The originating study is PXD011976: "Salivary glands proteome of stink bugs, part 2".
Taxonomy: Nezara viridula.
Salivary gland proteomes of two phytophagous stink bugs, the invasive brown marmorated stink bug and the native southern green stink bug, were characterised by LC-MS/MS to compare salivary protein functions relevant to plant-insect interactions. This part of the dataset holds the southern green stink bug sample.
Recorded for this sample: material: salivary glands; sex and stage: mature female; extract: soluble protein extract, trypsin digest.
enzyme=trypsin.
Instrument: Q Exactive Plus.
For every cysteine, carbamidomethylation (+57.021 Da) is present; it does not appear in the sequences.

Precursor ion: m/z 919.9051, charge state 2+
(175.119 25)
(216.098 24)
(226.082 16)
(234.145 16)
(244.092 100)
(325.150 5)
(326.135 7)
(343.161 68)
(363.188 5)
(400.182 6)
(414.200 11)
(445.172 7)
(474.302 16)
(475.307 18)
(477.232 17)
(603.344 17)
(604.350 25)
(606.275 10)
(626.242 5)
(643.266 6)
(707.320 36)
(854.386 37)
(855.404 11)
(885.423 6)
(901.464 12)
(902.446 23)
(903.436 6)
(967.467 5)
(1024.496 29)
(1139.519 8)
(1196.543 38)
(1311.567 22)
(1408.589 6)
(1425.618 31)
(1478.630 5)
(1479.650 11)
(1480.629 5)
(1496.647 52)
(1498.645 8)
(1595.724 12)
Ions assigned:
y2: 234.15
y3: 363.19
y4: 477.23
y5: 606.28
y6: 707.32
y7: 854.39
y8: 967.47
y9: 1024.50
y10: 1139.52
y11: 1196.54
y12: 1311.57
y13: 1425.62
y14: 1496.65
y15: 1595.72
b2: 244.09
b3: 343.16
b4: 414.20
b6: 643.27
y13-17: 1408.59
y14-18: 1478.63
b2-18: 226.08
b3-18: 325.15
b3-17: 326.14
b6-17: 626.24
a2: 216.10
VAND internal: 400.18
Possible identities:
1. NEVANDGDGLFTENESK (99%)
Modifications: none; Theoretical neutral mass: 1837.7966 Da; Matched intensity: 75%; Bond coverage: 14 of 16; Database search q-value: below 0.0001; Source protein: Uncharacterized protein (NEZAVI_LOCUS11039, A0A9P0MP64); Location: 46-62; Stretches of unproven order: N1-E2, S16-K17